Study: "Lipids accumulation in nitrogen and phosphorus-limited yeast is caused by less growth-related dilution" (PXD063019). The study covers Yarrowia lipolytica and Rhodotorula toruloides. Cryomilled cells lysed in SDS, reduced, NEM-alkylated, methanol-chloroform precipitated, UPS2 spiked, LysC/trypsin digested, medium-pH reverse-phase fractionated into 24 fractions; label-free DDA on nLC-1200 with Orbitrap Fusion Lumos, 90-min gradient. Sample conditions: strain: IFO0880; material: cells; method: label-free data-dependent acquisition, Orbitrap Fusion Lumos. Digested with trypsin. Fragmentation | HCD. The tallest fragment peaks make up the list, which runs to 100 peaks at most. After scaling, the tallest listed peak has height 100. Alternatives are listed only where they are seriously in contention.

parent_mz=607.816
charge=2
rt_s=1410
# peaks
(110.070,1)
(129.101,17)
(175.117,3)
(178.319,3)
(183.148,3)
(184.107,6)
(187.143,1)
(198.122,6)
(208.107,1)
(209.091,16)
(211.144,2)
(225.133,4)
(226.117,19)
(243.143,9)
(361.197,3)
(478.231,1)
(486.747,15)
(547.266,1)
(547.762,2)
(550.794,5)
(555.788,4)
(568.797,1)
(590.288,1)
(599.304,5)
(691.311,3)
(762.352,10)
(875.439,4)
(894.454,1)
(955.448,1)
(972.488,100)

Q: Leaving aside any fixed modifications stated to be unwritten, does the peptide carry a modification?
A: Modifications to report: none.

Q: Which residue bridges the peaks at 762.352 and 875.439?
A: Gap of 113.087 observed, consistent with residue mass 113.084 for leucine or isoleucine (L/I).

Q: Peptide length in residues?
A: Number of residues: 10.

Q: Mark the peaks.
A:
- y1+, 175.117
- y2+, 361.197
- y5+, 691.311
- y6+, 762.352
- y7+, 875.439
- y8+, 972.488
- y8++, 486.747
- y9++, 550.794
- b2+, 243.143
- y8-NH3+, 955.448
- y8-NH3++, 478.231
- b2-H2O+, 225.133
- b2-NH3+, 226.117
- precursor-NH3++, 599.304
- int. PI-CO, 183.148
- int. PI, 211.144

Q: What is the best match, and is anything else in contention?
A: NKPIANSEWR
Estimated confidence: 0.99
Close rivals: none close